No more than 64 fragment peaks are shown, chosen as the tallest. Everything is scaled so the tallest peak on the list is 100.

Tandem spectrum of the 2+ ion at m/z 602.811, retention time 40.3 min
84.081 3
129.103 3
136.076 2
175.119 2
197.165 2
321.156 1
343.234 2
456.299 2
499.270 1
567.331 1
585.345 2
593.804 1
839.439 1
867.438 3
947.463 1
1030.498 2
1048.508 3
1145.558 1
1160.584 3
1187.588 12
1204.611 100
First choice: RTYYSPVYR (prob. 0.90)
Elemental formula: C56H81N15O15 | Theoretical neutral mass: 1203.6037 Da | Intensity explained: 79% | Species: Homo sapiens | Precursor neutral mass: 1203.607 Da | Order not fixed by the main ion series: Y3-V7
Fragment assignments: 175.12 = y1+, 947.46 = y7+, 1048.51 = y8+, 867.44 = b7+, 1030.50 = b8+, 321.16 = y2-NH3+, 839.44 = a7+, 593.80 = p-H2O++, 1204.61 = p+, 136.08 = immonium Y

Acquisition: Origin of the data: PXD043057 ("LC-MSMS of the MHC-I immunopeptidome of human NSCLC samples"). Source species: Homo sapiens. The sample: material: lung tumor tissue; clinical group: non-small cell lung carcinoma; extract: MHC class I immunoprecipitation (W6/32), eluted peptides. Protease digestion: not performed. Note that the instrument was orbitrap.